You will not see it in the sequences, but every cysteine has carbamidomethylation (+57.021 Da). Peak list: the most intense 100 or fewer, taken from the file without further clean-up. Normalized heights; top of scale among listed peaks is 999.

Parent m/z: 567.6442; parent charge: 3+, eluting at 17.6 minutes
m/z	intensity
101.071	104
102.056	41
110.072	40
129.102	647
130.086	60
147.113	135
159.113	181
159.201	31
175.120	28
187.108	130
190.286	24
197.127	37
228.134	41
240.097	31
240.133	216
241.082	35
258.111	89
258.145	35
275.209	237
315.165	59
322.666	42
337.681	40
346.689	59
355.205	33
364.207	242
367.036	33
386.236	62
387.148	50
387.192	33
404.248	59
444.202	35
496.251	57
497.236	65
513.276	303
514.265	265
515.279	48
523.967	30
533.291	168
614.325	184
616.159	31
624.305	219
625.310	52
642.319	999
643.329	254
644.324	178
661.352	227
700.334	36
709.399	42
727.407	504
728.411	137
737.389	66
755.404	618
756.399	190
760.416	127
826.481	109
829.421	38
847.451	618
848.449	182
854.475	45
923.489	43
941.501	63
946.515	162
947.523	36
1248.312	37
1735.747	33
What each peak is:
m/z 147.113: y1+
m/z 275.209: y2+
m/z 404.248: y3+
m/z 533.291: y4+
m/z 661.352: y5+
m/z 760.416: y6+
m/z 847.451: y7+
m/z 946.515: y8+
m/z 514.265: b4+
m/z 642.319: b5+
m/z 755.404: b6+
m/z 854.475: b7+
m/z 941.501: b8+
m/z 129.102: y1-H2O+
m/z 130.086: y1-NH3+
m/z 386.236: y3-H2O+
m/z 515.279: y4-H2O+
m/z 258.145: y4-H2O++
m/z 644.324: y5-NH3+
m/z 322.666: y5-NH3++
m/z 496.251: b4-H2O+
m/z 497.236: b4-NH3+
m/z 624.305: b5-H2O+
m/z 737.389: b6-H2O+
m/z 923.489: b8-H2O+
m/z 102.056: a1+
m/z 614.325: a5+
m/z 727.407: a6+
m/z 826.481: a7+
m/z 159.113: internal VS-CO
m/z 187.108: internal VS
m/z 228.134: internal VQ
m/z 240.097: internal QE-H2O
m/z 258.111: internal QE
m/z 315.165: internal SVQ
m/z 387.148: internal QEE
m/z 513.276: internal LRDQ
m/z 101.071: immonium Q
m/z 625.310: b5-H2O+ 13C
m/z 728.411: a6+ 13C
m/z 848.449: y7+ 13C
m/z 947.523: y8+ 13C
Top hit: ELRDQIVSVQEEKK
Chance of being right: 99%
Modified residues: none
Chemical formula: C72H125N21O26
Precursor mass error: +0.2 ppm
Backbone bonds with an ion: 10 of 13
Species: Homo sapiens

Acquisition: Species sampled: Homo sapiens. Sample conditions: strain: HCT116; material: cultured cells; extract: cytoplasmic fraction; treatment: untreated; method: shotgun LC-MS/MS, Q Exactive. The digest was prepared with trypsin. Spectra were acquired by HCD fragmentation.